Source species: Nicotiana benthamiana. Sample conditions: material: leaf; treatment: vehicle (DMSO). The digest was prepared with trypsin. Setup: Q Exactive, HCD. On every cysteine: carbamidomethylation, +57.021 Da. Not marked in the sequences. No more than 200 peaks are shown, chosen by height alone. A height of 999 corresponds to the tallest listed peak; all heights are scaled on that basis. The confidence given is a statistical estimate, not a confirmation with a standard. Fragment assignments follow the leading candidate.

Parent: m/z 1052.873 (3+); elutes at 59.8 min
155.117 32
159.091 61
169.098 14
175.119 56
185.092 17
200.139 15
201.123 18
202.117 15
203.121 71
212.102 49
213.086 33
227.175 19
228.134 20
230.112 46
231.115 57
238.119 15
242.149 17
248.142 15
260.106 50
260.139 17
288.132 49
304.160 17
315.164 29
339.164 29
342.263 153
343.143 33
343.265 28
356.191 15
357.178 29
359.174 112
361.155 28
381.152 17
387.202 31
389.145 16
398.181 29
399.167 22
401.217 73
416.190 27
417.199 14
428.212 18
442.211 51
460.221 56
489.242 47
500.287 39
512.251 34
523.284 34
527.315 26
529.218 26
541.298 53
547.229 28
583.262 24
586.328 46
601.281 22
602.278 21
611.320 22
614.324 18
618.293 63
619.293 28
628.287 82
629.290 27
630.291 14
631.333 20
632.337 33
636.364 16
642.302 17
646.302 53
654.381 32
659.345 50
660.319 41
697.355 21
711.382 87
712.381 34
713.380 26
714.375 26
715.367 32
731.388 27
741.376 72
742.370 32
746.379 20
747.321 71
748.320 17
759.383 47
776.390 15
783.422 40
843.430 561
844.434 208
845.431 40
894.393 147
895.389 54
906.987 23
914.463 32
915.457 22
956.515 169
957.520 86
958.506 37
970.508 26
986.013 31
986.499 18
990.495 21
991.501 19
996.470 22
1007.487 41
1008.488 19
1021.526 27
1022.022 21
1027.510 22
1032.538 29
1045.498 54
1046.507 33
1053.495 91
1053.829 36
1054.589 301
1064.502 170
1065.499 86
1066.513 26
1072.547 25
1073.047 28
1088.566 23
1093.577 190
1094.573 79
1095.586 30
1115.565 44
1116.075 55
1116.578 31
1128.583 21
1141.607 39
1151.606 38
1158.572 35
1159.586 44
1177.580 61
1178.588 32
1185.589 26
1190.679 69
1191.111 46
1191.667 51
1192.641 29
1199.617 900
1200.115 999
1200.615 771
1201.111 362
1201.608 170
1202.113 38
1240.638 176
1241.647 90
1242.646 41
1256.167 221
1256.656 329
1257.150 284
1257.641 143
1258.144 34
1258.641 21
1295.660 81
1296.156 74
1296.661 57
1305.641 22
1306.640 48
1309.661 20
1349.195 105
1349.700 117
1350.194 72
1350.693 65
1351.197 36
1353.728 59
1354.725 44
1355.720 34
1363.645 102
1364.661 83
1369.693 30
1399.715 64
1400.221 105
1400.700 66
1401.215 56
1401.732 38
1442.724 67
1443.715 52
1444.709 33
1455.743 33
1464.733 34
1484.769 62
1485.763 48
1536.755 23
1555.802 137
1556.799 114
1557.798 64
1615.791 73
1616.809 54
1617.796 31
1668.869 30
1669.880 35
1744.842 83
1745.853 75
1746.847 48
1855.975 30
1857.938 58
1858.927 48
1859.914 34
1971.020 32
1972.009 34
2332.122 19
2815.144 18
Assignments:
- 159.091: imm(W)
- 169.098: int PA
- 175.119: y1
- 185.092: int PS
- 202.117: int QT-CO
- 203.121: a2
- 212.102: int QT-H2O
- 227.175: int LL
- 230.112: int QT
- 231.115: b2
- 260.106: int MQ
- 260.139: int TW-CO
- 288.132: int TW
- 343.143: int MQT-H2O
- 357.178: int PAST
- 359.174: b3
- 361.155: int MQT
- 398.181: int QTW-H2O
- 401.217: int TWL
- 416.190: int QTW
- 428.212: int PASTA
- 442.211: b4-H2O
- 460.221: b4
- 541.298: int PASTAL
- 547.229: int MQTW
- 628.287: b5-H2O
- 629.290: b5-H2O isotope
- 630.291: b5-H2O 2nd isotope
- 646.302: b5
- 659.345: y6
- 731.388: a6
- 741.376: b6-H2O
- 746.379: y7
- 759.383: b6
- 843.430: y8
- 844.434: y8 isotope
- 845.431: y8 2nd isotope
- 956.515: y9
- 957.520: y9 isotope
- 986.013: y17 2+
- 1021.526: y18 2+
- 1022.022: y18 2+ isotope
- 1093.577: y10
- 1094.573: y10 isotope
- 1095.586: y10 2nd isotope
- 1115.565: b10
- 1191.111: y22-NH3 2+
- 1199.617: y22 2+
- 1200.115: y22 2+ isotope
- 1200.615: y22 2+ 2nd isotope
- 1201.111: y22 2+ 3rd isotope
- 1240.638: y11
- 1241.647: y11 isotope
- 1242.646: y11 2nd isotope
- 1256.167: y23 2+
- 1349.195: y24 2+
- 1349.700: y24 2+ isotope
- 1350.194: y24 2+ 2nd isotope
- 1350.693: y24 2+ 3rd isotope
- 1353.728: y12
- 1354.725: y12 isotope
- 1355.720: y12 2nd isotope
- 1399.715: y25 2+
- 1400.221: y25 2+ isotope
- 1484.769: y13
- 1485.763: y13 isotope
- 1615.791: y14
- 1744.842: y15
- 1745.853: y15 isotope
- 1746.847: y15 2nd isotope
- 1857.938: y16
- 1858.927: y16 isotope
- 1971.020: y17
- 1972.009: y17 isotope
Putative peptide: VMQTWLPASTALLEMMIFHLPSPSTAQR
Estimated confidence: high
Modified residues: none; Formula: C142H226N36O39S3; Bond coverage: 19 of 27; Order taken from the database: V1-M2, P7-T10, P23-Q27